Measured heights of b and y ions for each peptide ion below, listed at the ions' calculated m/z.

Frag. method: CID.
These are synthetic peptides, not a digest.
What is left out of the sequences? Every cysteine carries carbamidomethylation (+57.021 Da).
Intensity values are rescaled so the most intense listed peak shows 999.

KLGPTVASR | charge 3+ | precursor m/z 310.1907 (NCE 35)
150.108=1 (b3(2+))
167.098=117 (y3(2+))
175.119=46 (y1)
216.632=107 (y4(2+))
242.186=15 (b2)
249.158=63 (b5(2+))
262.151=138 (y2)
267.156=27 (y5(2+))
298.692=981 (b6(2+))
333.188=999 (y3)
334.211=385 (b7(2+))
377.727=25 (b8(2+))
396.261=16 (b4)
432.257=141 (y4)
497.308=285 (b5)
533.304=8 (y5)
596.377=74 (b6)
630.357=1 (y6)
667.414=1 (b7)

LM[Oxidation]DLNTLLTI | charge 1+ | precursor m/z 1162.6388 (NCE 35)
346.234=3 (y3)
376.154=81 (b3)
459.318=17 (y4)
489.238=108 (b4)
560.365=12 (y5)
603.281=134 (b5)
674.408=43 (y6)
704.328=230 (b6)
787.492=41 (y7)
817.412=711 (b7)
902.519=121 (y8)
930.496=999 (b8)
1031.544=821 (b9)
1049.555=13 (y9)

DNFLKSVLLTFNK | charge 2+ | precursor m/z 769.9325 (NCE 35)
230.077=153 (b2)
261.156=89 (y2)
353.182=1 (b6(2+))
368.224=2 (y6(2+))
377.146=430 (b3)
408.224=130 (y3)
417.758=1 (y7(2+))
459.258=5 (b8(2+))
461.274=1 (y8(2+))
490.230=124 (b4)
509.272=374 (y4)
525.321=41 (y9(2+))
566.324=10 (b10(2+))
581.863=53 (y10(2+))
618.325=37 (b5)
622.356=261 (y5)
655.398=216 (y11(2+))
696.880=12 (b12(2+))
705.357=85 (b6)
712.419=747 (y12(2+))
735.440=316 (y6)
804.425=62 (b7)
834.508=190 (y7)
917.509=109 (b8)
921.540=999 (y8)
1030.593=187 (b9)
1049.635=612 (y9)
1131.641=83 (b10)
1162.719=221 (y10)
1278.709=53 (b11)
1309.788=26 (y11)
1392.752=42 (b12)

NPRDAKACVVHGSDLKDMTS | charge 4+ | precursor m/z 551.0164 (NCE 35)
207.098=30 (y2)
212.103=8 (b2)
228.126=4 (b6(3+))
242.119=21 (b4(2+))
291.134=2 (y5(2+))
305.148=4 (b8(3+))
338.138=14 (y3)
338.171=14 (b9(3+))
341.685=24 (b6(2+))
347.676=8 (y6(2+))
364.166=7 (y10(3+))
368.204=67 (b3)
371.194=11 (b10(3+))
377.204=50 (b7(2+))
397.189=22 (y11(3+))
405.189=9 (y7(2+))
416.880=234 (b11(3+))
430.212=33 (y12(3+))
453.165=15 (y4)
457.219=31 (b8(2+))
464.898=145 (b13(3+))
477.216=65 (y9(2+))
483.231=999 (b4)
483.555=999 (y13(3+))
506.753=187 (b9(2+))
507.234=101 (y14(3+))
540.935=24 (b15(3+))
545.745=1 (y10(2+))
554.268=30 (b5)
556.287=124 (b10(2+))
573.612=743 (y16(3+))
581.260=48 (y5)
583.634=72 (b16(3+))
595.280=26 (y11(2+))
624.817=352 (b11(2+))
644.814=67 (y12(2+))
653.328=32 (b12(2+))
665.656=187 (b18(3+))
682.363=130 (b6)
694.344=258 (y6)
696.338=67 (y19(3+))
696.844=67 (b13(2+))
699.339=171 (b19(3+))
724.829=84 (y13(2+))
753.400=21 (b7)
754.357=100 (b14(2+))
760.348=326 (y14(2+))
809.371=70 (y7)
810.899=108 (b15(2+))
824.395=27 (y15(2+))
874.947=13 (b16(2+))
896.403=50 (y8)
913.431=2 (b8)
917.427=13 (y17(2+))
932.460=19 (b17(2+))
953.424=94 (y9)
995.478=27 (y18(2+))
1012.499=4 (b9)
1048.504=1 (b19(2+))
1090.483=10 (y10)
1111.568=8 (b10)
1189.552=3 (y11)
1288.620=1 (y12)